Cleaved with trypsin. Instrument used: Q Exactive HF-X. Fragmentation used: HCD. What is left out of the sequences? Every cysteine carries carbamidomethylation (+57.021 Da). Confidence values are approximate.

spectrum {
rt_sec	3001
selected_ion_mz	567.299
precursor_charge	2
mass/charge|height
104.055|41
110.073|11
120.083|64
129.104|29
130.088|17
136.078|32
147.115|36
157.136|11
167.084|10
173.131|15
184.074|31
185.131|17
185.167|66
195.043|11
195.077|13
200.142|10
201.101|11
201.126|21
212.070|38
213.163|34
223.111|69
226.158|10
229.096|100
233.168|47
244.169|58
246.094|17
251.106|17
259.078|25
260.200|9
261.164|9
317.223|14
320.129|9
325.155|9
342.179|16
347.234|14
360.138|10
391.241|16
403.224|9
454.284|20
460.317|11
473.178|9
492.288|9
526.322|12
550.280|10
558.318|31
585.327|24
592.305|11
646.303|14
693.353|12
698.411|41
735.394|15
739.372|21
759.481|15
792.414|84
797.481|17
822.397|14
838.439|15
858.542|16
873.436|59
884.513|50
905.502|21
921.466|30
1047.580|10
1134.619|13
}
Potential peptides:
- NNIGGWTFPK 99%
Chemical formula: C53H76N14O14
Monoisotopic mass: 1132.5665 Da
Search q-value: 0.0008
Peak annotations:
* 120.083 = Imm-F
* 129.104 = y1-H2O
* 130.088 = y1-NH3
* 147.115 = y1
* 201.101 = a2
* 212.070 = b2-NH3
* 226.158 = y2-H2O
* 229.096 = b2
* 244.169 = y2
* 325.155 = b3-NH3
* 342.179 = b3
* 391.241 = y3
* 492.288 = y4
* 735.394 = y6
* 792.414 = y7
* 905.502 = y8